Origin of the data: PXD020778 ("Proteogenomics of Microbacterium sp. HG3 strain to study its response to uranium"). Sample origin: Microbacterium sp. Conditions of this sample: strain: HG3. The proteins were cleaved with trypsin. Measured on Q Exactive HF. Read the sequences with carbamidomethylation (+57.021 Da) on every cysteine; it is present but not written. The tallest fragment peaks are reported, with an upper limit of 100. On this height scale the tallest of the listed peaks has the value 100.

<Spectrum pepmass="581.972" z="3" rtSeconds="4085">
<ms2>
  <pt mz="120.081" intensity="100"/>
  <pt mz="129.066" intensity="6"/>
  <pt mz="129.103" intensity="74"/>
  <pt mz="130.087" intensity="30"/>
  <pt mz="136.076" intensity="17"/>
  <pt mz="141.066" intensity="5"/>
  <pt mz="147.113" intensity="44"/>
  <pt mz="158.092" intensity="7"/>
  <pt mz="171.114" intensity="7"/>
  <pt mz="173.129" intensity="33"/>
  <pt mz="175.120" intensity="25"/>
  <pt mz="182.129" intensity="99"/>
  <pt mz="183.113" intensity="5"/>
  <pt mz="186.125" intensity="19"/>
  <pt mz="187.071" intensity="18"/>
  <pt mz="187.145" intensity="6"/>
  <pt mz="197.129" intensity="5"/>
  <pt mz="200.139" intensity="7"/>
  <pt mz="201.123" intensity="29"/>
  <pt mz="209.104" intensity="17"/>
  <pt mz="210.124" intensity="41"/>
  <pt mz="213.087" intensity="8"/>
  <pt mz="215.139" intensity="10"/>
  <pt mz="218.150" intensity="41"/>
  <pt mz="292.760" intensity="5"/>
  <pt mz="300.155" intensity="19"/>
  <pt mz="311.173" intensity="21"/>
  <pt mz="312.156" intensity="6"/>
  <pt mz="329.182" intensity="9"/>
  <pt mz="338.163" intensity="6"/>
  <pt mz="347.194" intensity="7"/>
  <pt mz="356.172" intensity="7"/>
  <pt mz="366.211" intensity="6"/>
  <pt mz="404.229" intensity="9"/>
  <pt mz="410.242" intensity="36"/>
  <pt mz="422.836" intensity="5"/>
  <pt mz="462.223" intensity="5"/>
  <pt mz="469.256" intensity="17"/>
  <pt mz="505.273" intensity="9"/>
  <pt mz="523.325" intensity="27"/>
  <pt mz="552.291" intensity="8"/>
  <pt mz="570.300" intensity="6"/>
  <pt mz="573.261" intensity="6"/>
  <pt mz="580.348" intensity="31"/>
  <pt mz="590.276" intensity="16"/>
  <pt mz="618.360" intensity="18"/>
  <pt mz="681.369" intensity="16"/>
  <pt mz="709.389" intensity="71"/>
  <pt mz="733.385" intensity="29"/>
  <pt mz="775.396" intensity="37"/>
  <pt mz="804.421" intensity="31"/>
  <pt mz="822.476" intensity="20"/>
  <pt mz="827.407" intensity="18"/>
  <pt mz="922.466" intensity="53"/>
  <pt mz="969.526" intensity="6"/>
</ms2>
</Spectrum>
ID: HAFLTEQLADLTQTR
Chance of being right: 99%
Elemental formula: C76H122N22O25
Theoretical neutral mass: 1742.8951 Da
Explained intensity: 27%
Bonds covered: 11 of 14
From protein: Chromosome segregation protein SMC (smc, A0ACD4B1L5)
Residues: 997-1011
Order taken from the database: H1-A2, E6-Q7, Q13-T14
Interpreted peaks: 175.120 y1 | 404.229 y3 | 505.273 y4 | 618.360 y5 | 733.385 y6 | 804.421 y7 | 209.104 b2 | 356.172 b3 | 469.256 b4 | 570.300 b5 | 827.407 b7 | 158.092 y1-NH3 | 338.163 b3-H2O | 552.291 b5-H2O | 300.155 internal-LAD | 120.081 Imm-F